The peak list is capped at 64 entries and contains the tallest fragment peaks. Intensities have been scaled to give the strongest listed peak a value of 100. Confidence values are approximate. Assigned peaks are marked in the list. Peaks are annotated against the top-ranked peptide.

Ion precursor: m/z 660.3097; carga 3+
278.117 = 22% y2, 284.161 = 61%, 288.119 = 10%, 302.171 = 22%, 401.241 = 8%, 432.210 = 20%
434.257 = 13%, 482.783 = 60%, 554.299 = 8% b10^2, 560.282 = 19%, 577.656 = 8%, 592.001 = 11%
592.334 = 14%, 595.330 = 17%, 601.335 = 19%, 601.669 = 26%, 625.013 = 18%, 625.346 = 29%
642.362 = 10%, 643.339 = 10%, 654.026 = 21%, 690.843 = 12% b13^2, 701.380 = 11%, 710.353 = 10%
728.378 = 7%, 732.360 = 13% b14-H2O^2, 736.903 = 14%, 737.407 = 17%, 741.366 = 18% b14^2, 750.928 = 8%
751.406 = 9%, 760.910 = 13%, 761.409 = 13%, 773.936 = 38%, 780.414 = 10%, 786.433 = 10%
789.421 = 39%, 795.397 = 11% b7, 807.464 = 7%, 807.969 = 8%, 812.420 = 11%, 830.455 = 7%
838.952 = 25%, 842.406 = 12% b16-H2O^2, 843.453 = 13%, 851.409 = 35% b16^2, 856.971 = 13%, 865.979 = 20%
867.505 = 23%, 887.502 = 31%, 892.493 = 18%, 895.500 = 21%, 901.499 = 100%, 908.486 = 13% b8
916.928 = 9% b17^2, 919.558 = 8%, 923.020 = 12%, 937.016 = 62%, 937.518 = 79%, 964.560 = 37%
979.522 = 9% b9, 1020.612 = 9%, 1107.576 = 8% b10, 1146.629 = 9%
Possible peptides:
#1 TKEIHDAIAQGTDTYGMQ	0.90
Mods: none; Calculated mass: 1977.9102 Da; Protein: Twitching mobility protein (pilT, Q1DAU3); Protein positions: 324-341; Species: Myxococcus xanthus; Cleavage: one end was not made by the enzyme; Stretches of unproven order: T1-A7, G11-D13, Y15-G16

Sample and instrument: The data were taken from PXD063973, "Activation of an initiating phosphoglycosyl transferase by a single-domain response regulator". Taxon: Myxococcus xanthus DK 1622. Sample details: strain: DK1622 background; material: cells. The digest was prepared with trypsin. MS2 spectra: HCD, acquired on Orbitrap Exploris 480.